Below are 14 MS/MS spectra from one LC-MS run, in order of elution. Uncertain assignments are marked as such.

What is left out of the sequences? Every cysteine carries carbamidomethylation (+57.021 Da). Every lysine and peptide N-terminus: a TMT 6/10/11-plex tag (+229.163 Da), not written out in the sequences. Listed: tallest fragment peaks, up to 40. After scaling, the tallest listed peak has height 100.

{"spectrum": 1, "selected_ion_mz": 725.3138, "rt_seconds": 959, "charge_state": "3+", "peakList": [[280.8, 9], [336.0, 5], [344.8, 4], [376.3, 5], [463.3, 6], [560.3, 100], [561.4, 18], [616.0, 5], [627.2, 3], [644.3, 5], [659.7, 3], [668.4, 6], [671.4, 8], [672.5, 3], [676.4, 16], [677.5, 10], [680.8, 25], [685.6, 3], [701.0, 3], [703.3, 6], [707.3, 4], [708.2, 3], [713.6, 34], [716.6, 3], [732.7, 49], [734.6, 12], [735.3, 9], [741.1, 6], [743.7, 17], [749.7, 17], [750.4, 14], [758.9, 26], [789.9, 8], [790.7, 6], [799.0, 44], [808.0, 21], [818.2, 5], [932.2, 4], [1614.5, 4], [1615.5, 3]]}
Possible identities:
1) DDNEDNS[Phospho]NDGTQPSK (almost certain, 98%)
Theoretical neutral mass: 2172.9214 Da
Mass error: -0.8 ppm
Intensity explained: 57%
Observed mass: 2172.920 Da
Annotation: {"y3++": 280.8, "y4++": 344.8, "y1": 376.3, "y2": 463.3, "y3": 560.3, "y3 isotope": 561.4, "b9-H3PO4++": 616.0, "b10-H3PO4++": 644.3, "y4-NH3": 671.4, "y4-NH3 isotope": 672.5, "b4": 703.3, "b11-H2O++": 734.6, "b11++": 743.7, "b12-H3PO4++": 758.9, "b12-H2O++": 799.0, "b12++": 808.0, "b5": 818.2, "b6": 932.2, "b12": 1614.5, "b12 isotope": 1615.5}

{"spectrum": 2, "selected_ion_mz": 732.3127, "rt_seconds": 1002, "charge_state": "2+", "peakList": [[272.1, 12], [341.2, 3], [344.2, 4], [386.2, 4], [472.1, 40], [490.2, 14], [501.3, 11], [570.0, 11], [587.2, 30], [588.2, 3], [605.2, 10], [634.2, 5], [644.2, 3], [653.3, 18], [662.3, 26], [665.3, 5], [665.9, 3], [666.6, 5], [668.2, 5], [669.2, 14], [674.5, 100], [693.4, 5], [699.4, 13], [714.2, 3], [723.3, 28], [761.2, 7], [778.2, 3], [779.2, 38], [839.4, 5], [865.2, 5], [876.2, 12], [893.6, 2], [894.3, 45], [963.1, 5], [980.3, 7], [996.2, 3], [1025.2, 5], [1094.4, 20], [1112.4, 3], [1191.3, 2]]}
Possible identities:
1) RDYDDMS[Phospho]PR (almost certain, 99%)
Theoretical neutral mass: 1462.6115 Da
Mass error: -0.4 ppm
Intensity explained: 54%
Observed mass: 1462.611 Da
Annotation: {"y2": 272.1, "y3-H3PO4": 341.2, "b1": 386.2, "y4-H3PO4": 472.1, "b2": 501.3, "y4": 570.0, "y5-H3PO4": 587.2, "y5-H3PO4 isotope": 588.2, "y5-NH3": 668.2, "precursor-H2O++": 723.3, "b4-H2O": 761.2, "b4": 779.2, "y7-H3PO4": 865.2, "b5-H2O": 876.2, "b5": 894.3, "y7": 963.1, "y8-H3PO4": 980.3, "b6": 1025.2, "b7-H3PO4": 1094.4, "b8-H3PO4": 1191.3}

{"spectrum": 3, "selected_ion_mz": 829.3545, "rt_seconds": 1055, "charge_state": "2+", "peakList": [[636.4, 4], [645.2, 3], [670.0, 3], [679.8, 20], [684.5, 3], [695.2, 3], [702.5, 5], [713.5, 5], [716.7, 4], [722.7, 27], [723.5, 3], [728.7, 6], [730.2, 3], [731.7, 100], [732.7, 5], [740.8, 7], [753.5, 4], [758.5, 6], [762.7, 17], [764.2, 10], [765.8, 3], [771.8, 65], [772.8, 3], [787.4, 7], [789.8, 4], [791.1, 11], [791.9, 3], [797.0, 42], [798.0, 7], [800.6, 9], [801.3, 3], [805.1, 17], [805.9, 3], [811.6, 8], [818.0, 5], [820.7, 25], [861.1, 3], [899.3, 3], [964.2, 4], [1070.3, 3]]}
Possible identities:
1) ATS[Phospho]SSSGSLS[Phospho]ATGR (less likely, 10%)
2) ATSS[Phospho]SSGSLS[Phospho]ATGR (less likely, 10%)
3) ATSSS[Phospho]SGSLS[Phospho]ATGR (less likely, 10%)
4) ATS[Phospho]SSSGSLSAT[Phospho]GR (less likely, 5%)
The site of the modification is ambiguous.
Observed mass: 1656.694 Da
Annotation, taking the likeliest candidate: {"y6": 684.5, "precursor-H2O++": 820.7}

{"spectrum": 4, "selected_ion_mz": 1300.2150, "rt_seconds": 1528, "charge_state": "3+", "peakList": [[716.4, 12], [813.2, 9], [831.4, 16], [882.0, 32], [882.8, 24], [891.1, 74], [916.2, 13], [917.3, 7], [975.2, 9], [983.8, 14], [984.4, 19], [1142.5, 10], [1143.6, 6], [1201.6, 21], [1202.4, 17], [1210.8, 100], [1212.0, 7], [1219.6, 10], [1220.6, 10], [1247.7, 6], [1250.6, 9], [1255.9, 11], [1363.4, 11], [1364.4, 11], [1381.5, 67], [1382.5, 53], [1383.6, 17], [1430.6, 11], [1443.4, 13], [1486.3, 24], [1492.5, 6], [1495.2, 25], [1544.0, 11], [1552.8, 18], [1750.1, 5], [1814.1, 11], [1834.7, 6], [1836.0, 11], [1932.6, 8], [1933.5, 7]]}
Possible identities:
1) QRSDDES[Phospho]PSTSSGSSDADQRDPAAPEPEEQEER (about even, 40%)
2) QRSDDESPSTSSGS[Phospho]SDADQRDPAAPEPEEQEER (less likely, 10%)
3) QRSDDESPSTSS[Phospho]GSSDADQRDPAAPEPEEQEER (less likely, 10%)
4) QRSDDESPSTS[Phospho]SGSSDADQRDPAAPEPEEQEER (less likely, 10%)
The site of the modification is ambiguous.
Observed mass: 3897.623 Da
Annotation, taking the likeliest candidate: {"b4": 716.4, "b5-H2O or b13-H2O++": 813.2, "b5": 831.4, "y15++": 891.1, "y7": 916.2, "y7 isotope": 917.3, "y17++": 984.4, "y9": 1142.5, "y9 isotope": 1143.6, "b20++": 1202.4, "b21-H3PO4++": 1210.8, "b21-H2O++": 1250.6, "y12-H2O": 1363.4, "y12-H2O isotope": 1364.4, "y12": 1381.5, "y12 isotope": 1382.5, "b26-H3PO4++": 1443.4, "b26++": 1492.5, "b32-H3PO4++": 1814.1, "b16-H3PO4": 1834.7, "b16": 1932.6, "b16 isotope": 1933.5}

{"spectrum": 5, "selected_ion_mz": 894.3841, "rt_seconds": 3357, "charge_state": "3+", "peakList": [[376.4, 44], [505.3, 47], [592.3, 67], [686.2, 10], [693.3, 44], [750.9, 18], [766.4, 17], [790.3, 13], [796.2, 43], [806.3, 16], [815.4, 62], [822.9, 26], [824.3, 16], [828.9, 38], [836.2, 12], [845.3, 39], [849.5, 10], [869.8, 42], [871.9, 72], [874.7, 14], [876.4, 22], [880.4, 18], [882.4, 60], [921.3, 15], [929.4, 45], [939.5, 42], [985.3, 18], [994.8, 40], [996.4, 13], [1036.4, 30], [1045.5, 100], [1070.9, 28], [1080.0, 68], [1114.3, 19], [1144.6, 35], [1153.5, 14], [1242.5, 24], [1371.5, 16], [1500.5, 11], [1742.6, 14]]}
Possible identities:
1) ESES[Phospho]DQEQEEEIDMTSEK (about even, 50%)
2) ES[Phospho]ESDQEQEEEIDMTSEK (about even, 50%)
The site of the modification is ambiguous.
Observed mass: 2680.130 Da
Annotation, taking the likeliest candidate: {"y1": 376.4, "y2": 505.3, "y3": 592.3, "b9++": 686.2, "y4": 693.3, "b10++": 750.9, "b11-H3PO4++": 766.4, "y5-H2O or b11-H2O++": 806.3, "b11++": 815.4, "b12-H3PO4++": 822.9, "y5": 824.3, "b12++": 871.9, "b13-H3PO4++": 880.4, "b13++": 929.4, "y6": 939.5, "b6": 985.3, "b14++": 994.8, "b15-H3PO4++": 996.4, "b15-H2O++": 1036.4, "b15++": 1045.5, "b16-H2O++": 1080.0, "b7": 1114.3, "b17-H2O++ or b8-H3PO4": 1144.6, "b17++": 1153.5, "b8": 1242.5, "b9": 1371.5, "b10": 1500.5, "b12": 1742.6}

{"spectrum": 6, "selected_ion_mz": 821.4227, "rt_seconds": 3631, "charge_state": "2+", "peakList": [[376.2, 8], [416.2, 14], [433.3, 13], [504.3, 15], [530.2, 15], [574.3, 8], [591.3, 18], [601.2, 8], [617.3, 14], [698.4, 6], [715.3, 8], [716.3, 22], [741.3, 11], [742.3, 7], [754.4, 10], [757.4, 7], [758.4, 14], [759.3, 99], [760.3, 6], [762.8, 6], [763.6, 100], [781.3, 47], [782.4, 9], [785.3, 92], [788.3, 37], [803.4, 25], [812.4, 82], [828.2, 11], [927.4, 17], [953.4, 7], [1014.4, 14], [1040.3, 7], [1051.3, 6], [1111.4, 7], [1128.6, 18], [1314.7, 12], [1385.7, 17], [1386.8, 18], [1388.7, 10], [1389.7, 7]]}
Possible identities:
1) WNSVS[Phospho]PASAGK (almost certain, 99%)
Theoretical neutral mass: 1640.8329 Da
Mass error: -1.3 ppm
Intensity explained: 57%
Observed mass: 1640.831 Da
Annotation: {"y1": 376.2, "b1": 416.2, "y2": 433.3, "y3": 504.3, "b2": 530.2, "y4-NH3": 574.3, "y4": 591.3, "b3": 617.3, "b4-H2O": 698.4, "b4": 716.3, "y6": 759.3, "y6 isotope": 760.3, "b5-H3PO4": 785.3, "precursor-H2O++": 812.4, "y8-H3PO4": 927.4, "b7-H3PO4": 953.4, "y9-H3PO4": 1014.4, "b8-H3PO4": 1040.3, "b7": 1051.3, "b9-H3PO4": 1111.4, "y10-H3PO4": 1128.6}

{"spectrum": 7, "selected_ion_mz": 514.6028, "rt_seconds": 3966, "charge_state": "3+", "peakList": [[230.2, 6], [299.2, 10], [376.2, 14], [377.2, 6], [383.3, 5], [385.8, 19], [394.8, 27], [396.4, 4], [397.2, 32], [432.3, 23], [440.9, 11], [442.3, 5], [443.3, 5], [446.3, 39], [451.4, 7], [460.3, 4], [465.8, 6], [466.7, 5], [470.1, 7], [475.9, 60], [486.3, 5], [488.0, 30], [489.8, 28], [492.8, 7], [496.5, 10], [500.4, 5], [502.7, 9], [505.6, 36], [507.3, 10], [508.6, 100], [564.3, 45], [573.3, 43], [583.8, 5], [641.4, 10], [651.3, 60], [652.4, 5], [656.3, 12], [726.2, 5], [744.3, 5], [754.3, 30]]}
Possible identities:
1) S[Phospho]PFLHSGMK (almost certain, 99%)
Theoretical neutral mass: 1540.7879 Da
Mass error: -0.8 ppm
Intensity explained: 67%
Observed mass: 1540.787 Da
Annotation: {"y1": 376.2, "y5-H2O++": 385.8, "y5++": 394.8, "b1 or b5-H3PO4++": 397.2, "b6-H3PO4++": 440.9, "y6-H2O++": 442.3, "b5++": 446.3, "y6++": 451.4, "b6++": 489.8, "y2": 507.3, "precursor-H2O+++": 508.6, "y3": 564.3, "y8++": 573.3, "b8++": 583.8, "b3": 641.4, "y4": 651.3, "y4 isotope": 652.4, "b4-H3PO4": 656.3, "b4": 754.3}

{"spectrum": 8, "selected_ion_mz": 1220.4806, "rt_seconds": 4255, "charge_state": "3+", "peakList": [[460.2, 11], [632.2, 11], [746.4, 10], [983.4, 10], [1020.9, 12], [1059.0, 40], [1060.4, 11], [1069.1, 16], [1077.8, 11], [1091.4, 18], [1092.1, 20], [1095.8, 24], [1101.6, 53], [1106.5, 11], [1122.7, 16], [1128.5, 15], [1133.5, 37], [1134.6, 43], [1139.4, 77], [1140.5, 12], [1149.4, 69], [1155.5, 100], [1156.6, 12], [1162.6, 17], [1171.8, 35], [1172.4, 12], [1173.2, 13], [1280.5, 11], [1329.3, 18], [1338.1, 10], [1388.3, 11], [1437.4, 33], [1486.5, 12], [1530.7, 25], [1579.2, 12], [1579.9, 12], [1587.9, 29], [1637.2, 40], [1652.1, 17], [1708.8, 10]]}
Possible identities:
1) DDGDEEGLLT[Phospho]HSEEELEHSQDT[Phospho]DADDGALQ (less likely, 30%)
2) DDGDEEGLLTHS[Phospho]EEELEHSQDT[Phospho]DADDGALQ (less likely, 20%)
3) DDGDEEGLLT[Phospho]HSEEELEHS[Phospho]QDTDADDGALQ (less likely, 15%)
4) DDGDEEGLLTHS[Phospho]EEELEHS[Phospho]QDTDADDGALQ (less likely, 10%)
The site of the modification is ambiguous.
Observed mass: 3658.420 Da
Annotation, taking the likeliest candidate: {"b2": 460.2, "b4": 632.2, "b11++": 746.4, "b15++": 983.4, "b26-H3PO4+++": 1059.0, "b8": 1060.4, "b26+++": 1091.4, "b17-H2O++": 1095.8, "b28-H3PO4+++": 1101.6, "b29-H3PO4+++": 1139.4, "b9-H2O": 1155.5, "b9-H2O isotope": 1156.6, "b29+++": 1171.8, "b18++": 1173.2, "b20++": 1280.5, "b21++": 1338.1, "b23-H3PO4++": 1437.4, "b23++": 1486.5, "b25++": 1579.2, "b26-H3PO4++": 1587.9, "b28-H3PO4++": 1652.1}

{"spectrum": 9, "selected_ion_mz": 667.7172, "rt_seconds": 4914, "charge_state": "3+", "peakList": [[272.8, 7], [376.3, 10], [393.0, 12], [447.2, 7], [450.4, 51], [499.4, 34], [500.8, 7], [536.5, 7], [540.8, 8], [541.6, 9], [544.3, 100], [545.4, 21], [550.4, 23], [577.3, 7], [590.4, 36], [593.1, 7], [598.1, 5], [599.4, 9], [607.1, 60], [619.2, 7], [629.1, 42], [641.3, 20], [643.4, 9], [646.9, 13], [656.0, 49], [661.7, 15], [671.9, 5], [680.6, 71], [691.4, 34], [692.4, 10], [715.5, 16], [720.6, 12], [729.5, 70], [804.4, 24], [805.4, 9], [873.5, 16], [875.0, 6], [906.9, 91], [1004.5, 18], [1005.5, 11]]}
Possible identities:
1) QKS[Phospho]DTVLFPAK (almost certain, 98%)
Theoretical neutral mass: 2000.1316 Da
Mass error: -0.9 ppm
Intensity explained: 74%
Observed mass: 2000.130 Da
Annotation: {"y3++": 272.8, "y1": 376.3, "b3-H3PO4++": 393.0, "y2": 447.2, "b4-H3PO4++": 450.4, "b4++": 499.4, "b5-H3PO4++": 500.8, "b5-H2O++": 540.8, "y3": 544.3, "y3 isotope": 545.4, "b6-H2O++": 590.4, "b6++": 599.4, "b7-H3PO4++": 607.1, "b7-H2O++": 646.9, "b7++": 656.0, "precursor-H2O+++": 661.7, "b8-H3PO4++": 680.6, "y4": 691.4, "y4 isotope": 692.4, "b2": 715.5, "b8-H2O++": 720.6, "b8++": 729.5, "y5": 804.4, "y5 isotope": 805.4, "y7": 1004.5, "y7 isotope": 1005.5}

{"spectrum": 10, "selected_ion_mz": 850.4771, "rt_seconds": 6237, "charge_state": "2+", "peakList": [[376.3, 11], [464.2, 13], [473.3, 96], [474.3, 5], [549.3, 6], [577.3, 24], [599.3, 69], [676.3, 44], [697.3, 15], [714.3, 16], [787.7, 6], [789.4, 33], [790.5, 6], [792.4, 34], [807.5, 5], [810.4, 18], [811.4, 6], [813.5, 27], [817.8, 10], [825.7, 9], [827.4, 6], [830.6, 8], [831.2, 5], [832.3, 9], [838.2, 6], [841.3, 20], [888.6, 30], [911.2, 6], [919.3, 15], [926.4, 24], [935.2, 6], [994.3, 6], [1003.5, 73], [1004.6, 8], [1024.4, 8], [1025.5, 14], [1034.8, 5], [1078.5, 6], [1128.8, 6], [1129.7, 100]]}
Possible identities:
1) SFLVIVDGS[Phospho]PK (almost certain, 99%)
Theoretical neutral mass: 1698.9363 Da
Mass error: +2.0 ppm
Intensity explained: 80%
Observed mass: 1698.940 Da
Annotation: {"y1": 376.3, "b2": 464.2, "y2": 473.3, "y2 isotope": 474.3, "a3": 549.3, "b3": 577.3, "y4-H3PO4": 599.3, "b4": 676.3, "y4": 697.3, "y5-H3PO4": 714.3, "b5": 789.4, "b5 isotope": 790.5, "y6-H3PO4": 813.5, "precursor-H2O++": 841.3, "b6": 888.6, "y6": 911.2, "y7-H3PO4": 926.4, "b7": 1003.5, "b7 isotope": 1004.6, "y7": 1024.4, "y8-H3PO4": 1025.5, "b9-H3PO4": 1129.7}

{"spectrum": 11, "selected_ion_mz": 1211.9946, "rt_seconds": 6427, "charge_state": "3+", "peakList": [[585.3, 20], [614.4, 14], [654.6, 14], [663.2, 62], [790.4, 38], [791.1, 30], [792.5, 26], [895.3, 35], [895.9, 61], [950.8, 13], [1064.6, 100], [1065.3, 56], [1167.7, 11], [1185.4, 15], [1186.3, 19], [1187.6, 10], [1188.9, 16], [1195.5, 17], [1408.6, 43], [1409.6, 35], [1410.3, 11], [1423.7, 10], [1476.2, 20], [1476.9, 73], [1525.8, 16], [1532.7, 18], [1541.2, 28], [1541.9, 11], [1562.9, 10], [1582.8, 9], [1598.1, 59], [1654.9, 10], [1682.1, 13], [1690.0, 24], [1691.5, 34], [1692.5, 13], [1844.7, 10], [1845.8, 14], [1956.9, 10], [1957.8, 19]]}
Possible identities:
1) ILEGPQQSLSGS[Phospho]PLQPIPASPPPQIPPGLRPR (more likely than not, 70%)
2) ILEGPQQSLS[Phospho]GSPLQPIPASPPPQIPPGLRPR (less likely, 10%)
3) ILEGPQQS[Phospho]LSGSPLQPIPASPPPQIPPGLRPR (less likely, 5%)
The site of the modification is ambiguous.
Observed mass: 3632.962 Da
Annotation, taking the likeliest candidate: {"b3": 585.3, "y11++ or a4": 614.4, "y12++": 663.2, "y15++": 790.4, "y7": 792.5, "y17++": 895.9, "y18-H2O++": 950.8, "y20++": 1064.6, "a9 or y22-H2O++": 1167.7, "b12-H3PO4": 1408.6, "b12-H3PO4 isotope": 1409.6, "y29-H3PO4++": 1476.2, "y29++": 1525.8, "y30-H3PO4++": 1541.2, "y15-NH3": 1562.9, "b30++": 1682.1, "b15": 1844.7, "b15 isotope": 1845.8, "b17-H3PO4": 1956.9}

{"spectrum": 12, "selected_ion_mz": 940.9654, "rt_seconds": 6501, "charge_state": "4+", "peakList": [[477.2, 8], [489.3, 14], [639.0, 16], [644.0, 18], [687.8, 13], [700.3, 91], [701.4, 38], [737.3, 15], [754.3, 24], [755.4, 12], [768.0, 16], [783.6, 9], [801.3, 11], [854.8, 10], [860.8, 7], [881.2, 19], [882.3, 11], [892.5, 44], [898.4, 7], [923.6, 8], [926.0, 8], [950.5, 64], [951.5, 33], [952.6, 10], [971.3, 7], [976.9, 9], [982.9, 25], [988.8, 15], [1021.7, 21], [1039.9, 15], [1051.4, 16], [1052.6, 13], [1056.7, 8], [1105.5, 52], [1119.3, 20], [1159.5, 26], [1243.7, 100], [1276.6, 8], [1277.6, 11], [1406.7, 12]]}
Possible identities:
1) GAMPPAPVPAGTPAPPGPATMMPDGTLGLT[Phospho]PPTTER (highly likely, 85%)
Theoretical neutral mass: 3759.8278 Da
Mass error: +1.2 ppm
Intensity explained: 53%
Observed mass: 3759.832 Da
Annotation: {"y9-H3PO4++": 477.2, "b3": 489.3, "b12++": 639.0, "y6": 700.3, "y6 isotope": 701.4, "b6": 754.3, "b6 isotope": 755.4, "y14++": 768.0, "y7": 881.2, "y7 isotope": 882.3, "b19-H2O++": 923.6, "b8": 950.5, "b8 isotope": 951.5, "b20++": 982.9, "y9": 1051.4, "b22-H2O++": 1105.5, "b12": 1276.6}

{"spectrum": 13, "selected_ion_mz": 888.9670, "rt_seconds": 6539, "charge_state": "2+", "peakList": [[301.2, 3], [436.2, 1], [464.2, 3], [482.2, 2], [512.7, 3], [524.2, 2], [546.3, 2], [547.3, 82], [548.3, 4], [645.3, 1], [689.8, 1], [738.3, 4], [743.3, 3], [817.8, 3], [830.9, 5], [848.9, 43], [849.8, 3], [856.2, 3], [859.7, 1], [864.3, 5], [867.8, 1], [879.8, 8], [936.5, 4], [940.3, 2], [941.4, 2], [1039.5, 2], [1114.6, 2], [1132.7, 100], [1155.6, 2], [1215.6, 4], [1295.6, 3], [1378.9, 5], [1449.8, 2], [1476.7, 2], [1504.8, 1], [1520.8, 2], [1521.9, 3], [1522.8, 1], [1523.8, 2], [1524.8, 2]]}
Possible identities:
1) AYT[Phospho]PVVVTLWYR (almost certain, 99%)
Theoretical neutral mass: 1775.9214 Da
Mass error: -1.1 ppm
Intensity explained: 72%
Observed mass: 1775.919 Da
Annotation: {"b1": 301.2, "a2": 436.2, "b2": 464.2, "y3": 524.2, "b3-H3PO4": 547.3, "b3-H3PO4 isotope": 548.3, "b3": 645.3, "y5": 738.3, "b5-H3PO4": 743.3, "precursor-H2O++": 879.8, "y7": 936.5, "b7": 1039.5, "y9-H2O": 1114.6, "y9": 1132.7, "b9-H3PO4": 1155.6, "y10-H3PO4": 1215.6, "y10-H2O": 1295.6, "y11-H3PO4": 1378.9, "b11-H3PO4": 1504.8}

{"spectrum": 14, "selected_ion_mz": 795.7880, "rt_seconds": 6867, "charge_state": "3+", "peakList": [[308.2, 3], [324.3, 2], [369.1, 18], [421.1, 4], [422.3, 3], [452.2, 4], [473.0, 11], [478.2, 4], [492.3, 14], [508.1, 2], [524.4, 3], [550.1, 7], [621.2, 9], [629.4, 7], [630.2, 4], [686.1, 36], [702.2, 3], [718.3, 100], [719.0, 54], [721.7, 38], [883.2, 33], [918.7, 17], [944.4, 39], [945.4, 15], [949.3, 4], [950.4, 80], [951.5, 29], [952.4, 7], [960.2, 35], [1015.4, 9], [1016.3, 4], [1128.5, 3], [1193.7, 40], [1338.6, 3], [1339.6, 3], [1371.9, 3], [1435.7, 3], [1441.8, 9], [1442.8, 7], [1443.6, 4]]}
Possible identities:
1) QEVGPPLPPLLAPLIAT[Phospho]PPR (highly likely, 90%)
Theoretical neutral mass: 2384.3436 Da
Mass error: -0.6 ppm
Intensity explained: 77%
Observed mass: 2384.342 Da
Annotation: {"y3": 369.1, "y4-H3PO4": 452.2, "y8++": 473.0, "y9++": 508.1, "y4": 550.1, "y5": 621.2, "b10++": 629.4, "b11++": 686.1, "y13++": 718.3, "b12++": 721.7, "b15++": 883.2, "b16++": 918.7, "y8": 944.4, "y8 isotope": 945.4, "b7": 950.4, "b7 isotope": 951.5, "b17-H3PO4++": 960.2, "y9": 1015.4, "y9 isotope": 1016.3, "y10": 1128.5, "y12": 1338.6, "y12 isotope": 1339.6, "y13": 1435.7, "b12": 1441.8, "b12 isotope": 1442.8}

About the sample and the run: Biological source: Homo sapiens. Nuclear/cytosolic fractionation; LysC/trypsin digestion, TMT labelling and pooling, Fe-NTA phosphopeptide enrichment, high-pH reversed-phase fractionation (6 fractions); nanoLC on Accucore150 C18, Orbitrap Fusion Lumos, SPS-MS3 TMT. Conditions of this sample: strain: HEK293T; material: cells; extract: phosphopeptide enrichment (Fe-NTA); fraction: 1. Digest: trypsin. Spectra were recorded on Orbitrap Fusion Lumos using CID fragmentation. The fragment scans are low resolution (about ±0.5 m/z).